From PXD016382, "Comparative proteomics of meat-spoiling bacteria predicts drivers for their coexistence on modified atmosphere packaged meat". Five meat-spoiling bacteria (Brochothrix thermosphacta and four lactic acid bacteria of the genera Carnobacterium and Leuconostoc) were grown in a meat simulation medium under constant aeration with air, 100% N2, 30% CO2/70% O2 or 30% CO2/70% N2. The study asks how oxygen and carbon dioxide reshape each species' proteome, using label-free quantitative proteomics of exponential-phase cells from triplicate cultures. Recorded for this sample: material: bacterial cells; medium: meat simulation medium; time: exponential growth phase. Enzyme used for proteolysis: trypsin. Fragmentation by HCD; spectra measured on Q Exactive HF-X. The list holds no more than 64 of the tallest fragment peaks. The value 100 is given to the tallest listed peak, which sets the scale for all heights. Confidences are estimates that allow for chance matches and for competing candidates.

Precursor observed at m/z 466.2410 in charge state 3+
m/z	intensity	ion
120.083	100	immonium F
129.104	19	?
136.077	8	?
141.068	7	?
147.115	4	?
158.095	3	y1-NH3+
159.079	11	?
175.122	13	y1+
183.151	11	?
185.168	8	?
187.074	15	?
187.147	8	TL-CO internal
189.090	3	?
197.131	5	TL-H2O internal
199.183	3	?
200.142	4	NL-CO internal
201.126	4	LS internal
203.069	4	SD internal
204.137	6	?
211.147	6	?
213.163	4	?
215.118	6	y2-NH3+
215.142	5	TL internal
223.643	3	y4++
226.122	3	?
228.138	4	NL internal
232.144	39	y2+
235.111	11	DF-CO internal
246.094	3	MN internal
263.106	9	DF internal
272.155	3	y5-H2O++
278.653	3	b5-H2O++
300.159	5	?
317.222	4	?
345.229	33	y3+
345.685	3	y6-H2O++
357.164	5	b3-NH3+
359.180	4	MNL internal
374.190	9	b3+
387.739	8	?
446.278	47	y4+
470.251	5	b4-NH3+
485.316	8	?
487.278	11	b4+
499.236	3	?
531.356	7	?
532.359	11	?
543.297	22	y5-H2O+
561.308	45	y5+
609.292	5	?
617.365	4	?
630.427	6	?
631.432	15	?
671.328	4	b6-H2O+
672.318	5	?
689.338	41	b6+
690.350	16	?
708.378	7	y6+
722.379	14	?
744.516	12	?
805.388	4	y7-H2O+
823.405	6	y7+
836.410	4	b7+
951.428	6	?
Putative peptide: KMNLSDFDTLGR [99%]
Formula: C59H97N17O20S
Calculated monoisotopic mass: 1395.6816 Da
Precursor error: +14.0 ppm
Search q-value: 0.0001
Protein: DNA topoisomerase 4 subunit A (parC, A0AAW8RC34)
Organism: Carnobacterium divergens
Measured neutral mass: 1395.701 Da
Order taken from the database: K1-N3
Probably mixed in: GEIVTLIGK, charge 2, m/z 465.29; its peaks: y1+ 147.115, b2+ 187.074, y2+ 204.137, b3+ 300.159, y3+ 317.222, y5+ 531.356, y6+ 630.427